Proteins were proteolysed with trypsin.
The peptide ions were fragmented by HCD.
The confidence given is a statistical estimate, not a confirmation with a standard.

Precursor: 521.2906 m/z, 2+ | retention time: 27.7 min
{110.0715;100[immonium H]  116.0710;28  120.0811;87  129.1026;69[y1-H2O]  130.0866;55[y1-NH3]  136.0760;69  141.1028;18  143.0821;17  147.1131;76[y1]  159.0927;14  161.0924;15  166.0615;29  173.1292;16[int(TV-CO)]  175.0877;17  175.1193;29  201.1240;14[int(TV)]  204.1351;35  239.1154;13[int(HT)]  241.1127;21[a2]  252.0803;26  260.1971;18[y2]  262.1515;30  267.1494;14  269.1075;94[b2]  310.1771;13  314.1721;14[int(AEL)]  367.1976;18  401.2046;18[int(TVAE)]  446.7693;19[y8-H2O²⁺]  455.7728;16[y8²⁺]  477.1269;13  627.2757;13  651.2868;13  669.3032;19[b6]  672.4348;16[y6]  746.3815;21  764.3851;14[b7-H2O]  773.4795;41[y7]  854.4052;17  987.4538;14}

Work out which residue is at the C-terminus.
The residue is lysine (K).

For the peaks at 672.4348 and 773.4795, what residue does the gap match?
Gap 101.0447: threonine (T), residue mass 101.0477.

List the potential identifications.
MHTVAELIK
Assignment confidence: 0.99

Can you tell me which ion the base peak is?
m/z 110.0715 represents immonium H, namely the immonium ion of histidine.